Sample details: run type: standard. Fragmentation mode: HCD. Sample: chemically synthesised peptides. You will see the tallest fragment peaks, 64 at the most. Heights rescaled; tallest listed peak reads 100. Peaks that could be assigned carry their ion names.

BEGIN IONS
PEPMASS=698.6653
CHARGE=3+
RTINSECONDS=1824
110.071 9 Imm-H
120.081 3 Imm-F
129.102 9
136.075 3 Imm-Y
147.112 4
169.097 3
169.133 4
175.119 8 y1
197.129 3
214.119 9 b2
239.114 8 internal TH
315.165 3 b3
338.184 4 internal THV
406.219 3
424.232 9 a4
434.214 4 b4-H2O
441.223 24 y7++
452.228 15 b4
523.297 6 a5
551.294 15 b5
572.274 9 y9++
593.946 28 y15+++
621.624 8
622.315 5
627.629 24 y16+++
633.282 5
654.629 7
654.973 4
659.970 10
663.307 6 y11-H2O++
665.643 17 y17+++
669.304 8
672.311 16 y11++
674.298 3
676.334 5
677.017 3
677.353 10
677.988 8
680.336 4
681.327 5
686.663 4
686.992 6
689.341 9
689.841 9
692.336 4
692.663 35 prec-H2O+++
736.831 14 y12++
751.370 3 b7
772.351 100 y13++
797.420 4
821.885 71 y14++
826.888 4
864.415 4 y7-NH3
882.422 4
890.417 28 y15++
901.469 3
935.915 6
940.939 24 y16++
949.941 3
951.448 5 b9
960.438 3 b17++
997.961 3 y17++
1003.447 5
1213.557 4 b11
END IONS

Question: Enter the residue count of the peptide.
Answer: Residue count: 18.

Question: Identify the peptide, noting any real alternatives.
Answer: VNTHVAEAEFDYARC(+57.02)GVR (99%)